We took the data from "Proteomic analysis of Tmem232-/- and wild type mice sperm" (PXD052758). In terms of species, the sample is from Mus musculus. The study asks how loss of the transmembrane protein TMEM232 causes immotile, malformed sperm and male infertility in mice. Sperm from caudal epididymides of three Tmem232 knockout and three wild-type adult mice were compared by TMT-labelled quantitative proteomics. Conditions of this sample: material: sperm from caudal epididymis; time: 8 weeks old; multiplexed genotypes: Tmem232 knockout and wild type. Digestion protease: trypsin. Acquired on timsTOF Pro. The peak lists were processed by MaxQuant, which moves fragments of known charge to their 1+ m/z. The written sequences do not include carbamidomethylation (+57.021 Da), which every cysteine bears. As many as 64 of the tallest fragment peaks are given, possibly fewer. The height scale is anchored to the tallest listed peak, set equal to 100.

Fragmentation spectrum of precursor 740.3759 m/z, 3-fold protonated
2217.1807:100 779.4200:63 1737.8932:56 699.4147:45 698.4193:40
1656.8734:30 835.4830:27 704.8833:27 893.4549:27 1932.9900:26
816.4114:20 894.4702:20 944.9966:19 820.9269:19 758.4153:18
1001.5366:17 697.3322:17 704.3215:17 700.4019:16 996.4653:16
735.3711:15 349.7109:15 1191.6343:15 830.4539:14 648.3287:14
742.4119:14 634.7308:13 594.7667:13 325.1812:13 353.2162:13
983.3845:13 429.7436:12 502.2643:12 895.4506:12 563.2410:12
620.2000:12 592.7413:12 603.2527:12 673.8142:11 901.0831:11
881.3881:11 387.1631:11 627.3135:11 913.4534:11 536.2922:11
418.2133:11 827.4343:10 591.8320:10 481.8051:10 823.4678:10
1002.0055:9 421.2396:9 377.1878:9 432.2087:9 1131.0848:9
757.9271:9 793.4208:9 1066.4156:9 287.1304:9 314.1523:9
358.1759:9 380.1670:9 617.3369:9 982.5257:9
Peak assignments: y6 (698.4193) | y6 2+ (349.7109) | y7 (835.4830) | y12 2+ (704.8833) | y14 (1656.8734) | y15 2+ (893.4549) | y16 (1932.9900) | b3 (287.1304) | b5 (563.2410)
Possible peptides:
#1 TGQFETFDLMTLHPIEIAR - 90%
Modifications: none; Calculated monoisotopic mass: 2218.1092 Da; Precursor error: -1.5 ppm; Intensity explained: 19%; From protein: Son of sevenless homolog 2 (Sos2, Q02384); Order taken from the database: T1-Q3, T6-F7, D8-L12, P14-R19